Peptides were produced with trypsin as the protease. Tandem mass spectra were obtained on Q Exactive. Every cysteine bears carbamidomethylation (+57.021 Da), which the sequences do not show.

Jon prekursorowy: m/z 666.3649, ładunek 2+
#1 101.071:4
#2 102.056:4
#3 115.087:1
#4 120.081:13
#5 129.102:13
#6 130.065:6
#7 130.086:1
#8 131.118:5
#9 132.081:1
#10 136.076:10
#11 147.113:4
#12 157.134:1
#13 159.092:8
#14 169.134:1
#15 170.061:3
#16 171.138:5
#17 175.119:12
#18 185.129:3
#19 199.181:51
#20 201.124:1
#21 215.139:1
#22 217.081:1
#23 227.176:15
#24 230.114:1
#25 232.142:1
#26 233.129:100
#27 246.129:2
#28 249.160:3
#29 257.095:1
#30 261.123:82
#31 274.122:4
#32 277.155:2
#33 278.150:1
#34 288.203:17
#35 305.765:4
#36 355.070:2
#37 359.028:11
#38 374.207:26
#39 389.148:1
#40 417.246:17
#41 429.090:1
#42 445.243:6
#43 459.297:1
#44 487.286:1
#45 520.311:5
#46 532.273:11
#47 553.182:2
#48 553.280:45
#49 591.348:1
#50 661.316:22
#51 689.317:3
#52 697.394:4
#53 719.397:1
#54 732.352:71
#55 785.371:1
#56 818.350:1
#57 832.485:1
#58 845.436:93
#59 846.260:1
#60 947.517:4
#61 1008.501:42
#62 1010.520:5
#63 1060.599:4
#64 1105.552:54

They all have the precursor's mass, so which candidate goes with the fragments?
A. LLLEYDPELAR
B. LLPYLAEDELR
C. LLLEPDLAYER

Option B: LLPYLAEDELR. Per candidate, the matched b and y ions number 4 for A, 12 for B and 4 for C.

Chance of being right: 99%
Assigned peaks: {"175.119": "y1 +R", "288.203": "y2 +L", "417.246": "y3 +E", "532.273": "y4 +D", "661.316": "y5 +E", "732.352": "y6 +A", "845.436": "y7 +L", "1008.501": "y8 +Y", "1105.552": "y9 +P", "553.280": "y9^2+", "227.176": "b2 +LL", "487.286": "b4 +PY", "199.181": "a2", "459.297": "a4", "157.134": "internal LA-CO", "185.129": "internal LA", "233.129": "internal PY-CO", "249.160": "internal YL-CO", "261.123": "internal PY", "277.155": "internal YL", "374.207": "internal LPY", "445.243": "internal PYLA", "689.317": "internal PYLAED", "102.056": "imm(E)", "136.076": "imm(Y)"}
Likely interfering peptide: ICLDLQAPLYK, 2+, precursor 667.36. Ions: y1 147.113, b2 274.122, y4 520.311, y5 591.348, y8 947.517, y9 1060.599